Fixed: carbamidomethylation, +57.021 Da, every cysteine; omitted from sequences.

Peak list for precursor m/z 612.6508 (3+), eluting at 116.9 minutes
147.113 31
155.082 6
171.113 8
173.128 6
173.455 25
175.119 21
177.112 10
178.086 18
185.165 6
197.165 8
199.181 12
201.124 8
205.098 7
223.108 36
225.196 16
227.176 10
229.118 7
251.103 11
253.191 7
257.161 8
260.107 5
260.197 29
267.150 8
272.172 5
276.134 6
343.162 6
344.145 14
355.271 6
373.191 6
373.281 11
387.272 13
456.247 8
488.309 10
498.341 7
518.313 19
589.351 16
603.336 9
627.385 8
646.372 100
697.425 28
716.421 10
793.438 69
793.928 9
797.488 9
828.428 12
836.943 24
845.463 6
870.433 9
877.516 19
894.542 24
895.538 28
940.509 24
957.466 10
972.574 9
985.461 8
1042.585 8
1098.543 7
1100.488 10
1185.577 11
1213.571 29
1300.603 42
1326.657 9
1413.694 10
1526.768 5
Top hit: YSLDRLNEELDDLLK - 99%
Modified residues: none
Chemical formula: C80H130N20O29
Precursor error: -0.4 ppm
Matched intensity: 20%
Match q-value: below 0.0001
Taxon: Fusobacterium nucleatum
Precursor neutral mass: 1834.931 Da
Residues the ladder does not order: L3-E8
Annotated peaks: 147.113 [y1], 223.108 [a2], 251.103 [b2], 260.197 [y2], 344.145 [internal-LDD], 373.281 [y3], 488.309 [y4], 603.336 [y5], 716.421 [y6], 836.943 [y14++], 845.463 [y7]
Likely interfering peptide: KILLNDPTFFGAMLVR (3+, m/z 612.35): 175.119 [y1], 355.271 [b3], 387.272 [y3], 518.313 [y4], 589.351 [y5], 646.372 [y6], 697.425 [b6], 793.438 [y7], 940.509 [y8]

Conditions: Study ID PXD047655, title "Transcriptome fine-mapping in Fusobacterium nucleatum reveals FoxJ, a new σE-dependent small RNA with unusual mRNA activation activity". Organism: Fusobacterium nucleatum subsp. nucleatum ATCC 23726. Sample conditions: strain: ATCC 23726; material: cells; genome: NZ_CP028109.1. Digest: trypsin. MS/MS on Orbitrap Fusion, fragmentation by HCD.